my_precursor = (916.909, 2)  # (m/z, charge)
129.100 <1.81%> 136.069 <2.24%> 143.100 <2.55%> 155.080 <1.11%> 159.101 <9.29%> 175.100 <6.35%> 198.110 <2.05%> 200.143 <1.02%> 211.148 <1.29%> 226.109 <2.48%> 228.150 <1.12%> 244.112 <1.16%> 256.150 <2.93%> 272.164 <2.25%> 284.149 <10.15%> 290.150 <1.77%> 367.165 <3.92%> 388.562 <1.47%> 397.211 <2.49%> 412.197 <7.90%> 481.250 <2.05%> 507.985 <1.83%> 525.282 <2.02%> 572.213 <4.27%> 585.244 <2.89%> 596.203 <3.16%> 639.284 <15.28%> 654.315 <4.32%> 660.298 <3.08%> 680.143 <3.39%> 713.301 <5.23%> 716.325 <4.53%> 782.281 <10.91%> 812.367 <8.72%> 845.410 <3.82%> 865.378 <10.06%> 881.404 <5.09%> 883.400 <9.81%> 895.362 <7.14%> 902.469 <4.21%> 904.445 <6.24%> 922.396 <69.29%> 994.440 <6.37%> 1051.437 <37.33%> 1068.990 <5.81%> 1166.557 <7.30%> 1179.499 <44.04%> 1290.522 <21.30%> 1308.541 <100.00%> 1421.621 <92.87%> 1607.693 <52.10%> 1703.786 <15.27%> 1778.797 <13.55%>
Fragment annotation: {"y10": 1308.541, "y11": 1421.621, "y7": 922.396, "y12": 1607.693, "y9": 1179.499, "y8": 1051.437, "y10-18": 1290.522, "y4": 639.284, "y6": 865.378, "b3": 412.197, "b5": 654.315, "b4": 525.282, "y2": 290.150, "GP internal": 155.080}
Peptide call: [Carbamidomethyl]-APWIEQEGPEYWDR [65%]
Measured neutral mass: 1831.803 Da

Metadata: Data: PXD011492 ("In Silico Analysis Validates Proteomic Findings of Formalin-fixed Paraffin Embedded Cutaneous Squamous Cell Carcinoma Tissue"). The sample is from Homo sapiens. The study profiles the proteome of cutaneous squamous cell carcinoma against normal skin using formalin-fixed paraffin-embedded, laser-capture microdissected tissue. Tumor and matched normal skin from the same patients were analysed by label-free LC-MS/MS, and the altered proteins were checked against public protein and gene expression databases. Experimental condition: material: skin tissue, formalin-fixed paraffin-embedded, laser-capture microdissected; clinical group: cutaneous squamous cell carcinoma tumor. Enzyme used for proteolysis: trypsin. The data come from LTQ Orbitrap.